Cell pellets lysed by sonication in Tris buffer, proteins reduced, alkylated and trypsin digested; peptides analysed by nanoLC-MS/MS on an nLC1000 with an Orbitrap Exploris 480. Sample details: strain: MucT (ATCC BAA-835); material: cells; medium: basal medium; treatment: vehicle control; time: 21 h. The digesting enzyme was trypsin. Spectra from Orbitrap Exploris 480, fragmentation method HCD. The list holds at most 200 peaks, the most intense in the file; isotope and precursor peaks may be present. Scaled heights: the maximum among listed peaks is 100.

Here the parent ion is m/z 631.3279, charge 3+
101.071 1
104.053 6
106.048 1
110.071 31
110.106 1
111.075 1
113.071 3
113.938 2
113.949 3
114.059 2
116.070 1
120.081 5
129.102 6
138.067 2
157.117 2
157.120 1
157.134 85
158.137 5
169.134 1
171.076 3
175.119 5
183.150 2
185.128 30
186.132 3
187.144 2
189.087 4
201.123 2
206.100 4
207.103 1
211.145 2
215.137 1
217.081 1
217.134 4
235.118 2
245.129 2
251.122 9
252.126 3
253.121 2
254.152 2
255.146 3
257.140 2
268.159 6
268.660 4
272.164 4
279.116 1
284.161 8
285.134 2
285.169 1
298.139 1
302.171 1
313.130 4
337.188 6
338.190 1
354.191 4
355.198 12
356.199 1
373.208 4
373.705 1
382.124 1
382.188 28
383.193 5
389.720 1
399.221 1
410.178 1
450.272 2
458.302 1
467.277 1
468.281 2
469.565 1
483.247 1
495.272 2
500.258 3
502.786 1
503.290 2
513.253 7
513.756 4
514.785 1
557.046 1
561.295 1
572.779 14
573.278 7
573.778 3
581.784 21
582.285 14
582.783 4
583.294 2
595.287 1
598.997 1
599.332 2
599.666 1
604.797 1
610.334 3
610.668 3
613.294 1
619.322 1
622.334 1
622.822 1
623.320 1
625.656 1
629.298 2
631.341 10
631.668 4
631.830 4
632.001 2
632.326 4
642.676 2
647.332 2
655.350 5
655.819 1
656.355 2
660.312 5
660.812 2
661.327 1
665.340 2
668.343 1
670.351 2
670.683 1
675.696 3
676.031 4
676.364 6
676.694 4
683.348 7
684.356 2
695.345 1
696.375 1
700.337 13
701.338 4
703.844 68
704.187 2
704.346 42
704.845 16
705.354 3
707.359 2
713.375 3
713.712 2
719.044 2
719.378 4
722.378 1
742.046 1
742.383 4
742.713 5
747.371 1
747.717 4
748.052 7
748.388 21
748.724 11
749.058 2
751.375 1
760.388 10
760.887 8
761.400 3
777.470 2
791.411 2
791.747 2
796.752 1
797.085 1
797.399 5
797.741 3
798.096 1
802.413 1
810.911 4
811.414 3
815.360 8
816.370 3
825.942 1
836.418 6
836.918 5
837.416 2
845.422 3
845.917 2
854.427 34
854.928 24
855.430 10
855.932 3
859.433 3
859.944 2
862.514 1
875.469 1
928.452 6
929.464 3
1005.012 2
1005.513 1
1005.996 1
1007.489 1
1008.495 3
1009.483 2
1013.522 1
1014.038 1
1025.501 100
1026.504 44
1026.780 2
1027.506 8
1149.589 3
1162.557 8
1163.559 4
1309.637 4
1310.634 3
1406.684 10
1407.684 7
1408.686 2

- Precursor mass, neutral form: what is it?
  In daltons, 1890.962, from (m/z − 1.00728) × 3.

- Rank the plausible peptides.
  AISTIPFHPLDAENNPR
Est. probability: 99%

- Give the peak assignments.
  175.119 y1, 500.258 y4, 629.298 y5, 700.337 y6, 815.360 y7, 928.452 y8, 1025.501 y9, 513.253 y9²⁺, 1162.557 y10, 581.784 y10²⁺, 1309.637 y11, 1406.684 y12, 703.844 y12²⁺, 760.388 y13²⁺, 854.427 y15²⁺, 185.128 b2, 272.164 b3, 373.208 b4, 810.911 b15²⁺, 859.433 b16²⁺, 255.146 y2-NH3, 1007.489 y9-H2O, 572.779 y10-H2O²⁺, 751.375 y13-H2O²⁺, 845.422 y15-H2O²⁺, 254.152 b3-H2O, 355.198 b4-H2O, 468.281 b5-H2O, 157.134 a2, 625.656 prec-NH3³⁺, 171.076 int ST-H2O, 183.150 int IP-CO, 187.144 int TI-CO, 189.087 int ST, 201.123 int IS, 211.145 int IP, 215.137 int TI, 217.134 int PF-CO, 235.118 int HP, 245.129 int PF, 257.140 int FH-CO, 284.161 int IST-H2O, 285.134 int FH, 302.171 int IST, 382.188 int PFH, 399.221 int STIP, 495.272 int IPFH, 110.071 immonium H, 120.081 immonium F, 111.075 immonium H 13C, 158.137 a2 13C, 186.132 b2 13C, 356.199 b4-H2O 13C, 383.193 int PFH 13C, 513.756 y9²⁺ 13C, 573.278 y10-H2O²⁺ 13C, 573.778 y10-H2O²⁺ 13C2, 582.285 y10²⁺ 13C, 582.783 y10²⁺ 13C2, 701.338 y6 13C, 704.346 y12²⁺ 13C, 704.845 y12²⁺ 13C2, 760.887 y13²⁺ 13C, 811.414 b15²⁺ 13C, 816.370 y7 13C, 845.917 y15-H2O²⁺ 13C, 854.928 y15²⁺ 13C, 855.430 y15²⁺ 13C2, 855.932 y15²⁺ 13C3, 929.464 y8 13C, 1026.504 y9 13C, 1027.506 y9 13C2, 1163.559 y10 13C, 1310.634 y11 13C, 1407.684 y12 13C, 1408.686 y12 13C2

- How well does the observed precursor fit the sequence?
  Theoretical m/z = 631.3269, thus error = +1.6 ppm.